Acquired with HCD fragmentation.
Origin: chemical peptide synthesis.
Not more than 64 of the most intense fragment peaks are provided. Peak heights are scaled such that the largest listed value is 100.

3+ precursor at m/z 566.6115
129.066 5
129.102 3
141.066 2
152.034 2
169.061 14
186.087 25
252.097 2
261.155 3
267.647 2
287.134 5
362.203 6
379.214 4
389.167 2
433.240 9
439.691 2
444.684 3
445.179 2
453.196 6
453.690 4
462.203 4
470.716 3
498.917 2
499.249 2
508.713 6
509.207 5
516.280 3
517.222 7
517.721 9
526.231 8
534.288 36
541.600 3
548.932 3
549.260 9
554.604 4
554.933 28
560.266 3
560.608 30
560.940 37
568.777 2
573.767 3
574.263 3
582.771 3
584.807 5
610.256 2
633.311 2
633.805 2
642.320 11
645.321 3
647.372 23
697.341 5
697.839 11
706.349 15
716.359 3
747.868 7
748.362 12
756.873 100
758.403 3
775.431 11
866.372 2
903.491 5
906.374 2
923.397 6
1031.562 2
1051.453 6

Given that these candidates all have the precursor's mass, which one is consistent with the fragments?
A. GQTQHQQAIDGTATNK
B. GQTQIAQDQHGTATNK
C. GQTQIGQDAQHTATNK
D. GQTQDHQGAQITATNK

It is D, GQTQDHQGAQITATNK. Counting the matched b and y ions gives 11 for A, 11 for B, 11 for C and 20 for D.

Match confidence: almost certain
Peaks accounted for:
internal GA: 129.066
y1-H2O: 129.102
b2-NH3: 169.061
b2: 186.087
y2: 261.155
y5++: 267.647
b3: 287.134
y3: 362.203
y7-H2O++: 379.214
b7-H2O++: 389.167
y4: 433.240
b9-H2O++: 453.196
b9-NH3++: 453.690
b9++: 462.203
internal QDHQ: 509.207
y10++: 516.280
b10-H2O++: 517.222
b10-NH3++: 517.721
b10++: 526.231
y5: 534.288
precursor-H2O+++: 560.608
precursor-NH3+++: 560.940
b11-H2O++: 573.767
b11-NH3++: 574.263
b11++: 582.771
y11++: 584.807
y12-H2O++: 633.311
y12-NH3++: 633.805
y12++: 642.320
y6: 647.372
y13-H2O++: 697.341
y13-NH3++: 697.839
y13++: 706.349
y14-H2O++: 747.868
y14-NH3++: 748.362
y14++: 756.873
y7-NH3: 758.403
y7: 775.431
y9: 903.491
b9-NH3: 906.374
b9: 923.397
b10: 1051.453